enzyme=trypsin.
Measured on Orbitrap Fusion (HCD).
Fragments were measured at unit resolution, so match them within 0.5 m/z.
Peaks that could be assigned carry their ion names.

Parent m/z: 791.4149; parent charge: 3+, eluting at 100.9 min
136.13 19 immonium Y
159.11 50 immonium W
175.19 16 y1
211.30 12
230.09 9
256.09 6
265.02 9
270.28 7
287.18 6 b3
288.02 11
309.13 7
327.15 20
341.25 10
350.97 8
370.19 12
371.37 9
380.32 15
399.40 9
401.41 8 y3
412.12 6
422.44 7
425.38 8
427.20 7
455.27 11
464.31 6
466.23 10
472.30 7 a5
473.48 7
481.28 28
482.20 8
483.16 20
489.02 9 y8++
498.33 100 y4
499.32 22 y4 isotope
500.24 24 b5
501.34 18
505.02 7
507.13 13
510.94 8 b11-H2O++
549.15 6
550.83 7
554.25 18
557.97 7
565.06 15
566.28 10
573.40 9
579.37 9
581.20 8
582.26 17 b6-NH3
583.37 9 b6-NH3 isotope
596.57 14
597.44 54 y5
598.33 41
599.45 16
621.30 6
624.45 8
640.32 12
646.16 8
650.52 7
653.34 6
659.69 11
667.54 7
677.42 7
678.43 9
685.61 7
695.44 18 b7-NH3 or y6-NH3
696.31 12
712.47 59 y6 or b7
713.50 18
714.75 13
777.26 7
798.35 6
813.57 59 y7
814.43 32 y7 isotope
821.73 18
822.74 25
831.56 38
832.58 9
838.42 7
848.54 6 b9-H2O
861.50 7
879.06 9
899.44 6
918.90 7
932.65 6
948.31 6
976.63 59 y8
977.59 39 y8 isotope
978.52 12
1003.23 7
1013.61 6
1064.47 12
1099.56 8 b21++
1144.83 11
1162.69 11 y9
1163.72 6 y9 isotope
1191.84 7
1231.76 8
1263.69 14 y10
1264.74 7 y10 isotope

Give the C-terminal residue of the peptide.
R = arginine.

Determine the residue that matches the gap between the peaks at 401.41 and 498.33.
Here the gap is 96.92, a match for proline (P) with its residue mass of 97.05.

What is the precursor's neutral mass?
2371.223 Da = 3 × (m/z − 1.00728).

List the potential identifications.
NGDNVVLPGTAATWYTDVPLLR, 0.99

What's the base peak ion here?
mz=498.33; ion=y4; description=the last 4 residues (PLLR), charge 1+

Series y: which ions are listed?
y1, y3, y4, y5, y7, y8, y9 and y10.

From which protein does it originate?
Sulfate adenylyltransferase subunit 1 (cysN, A9W4X1), residues 205 to 226.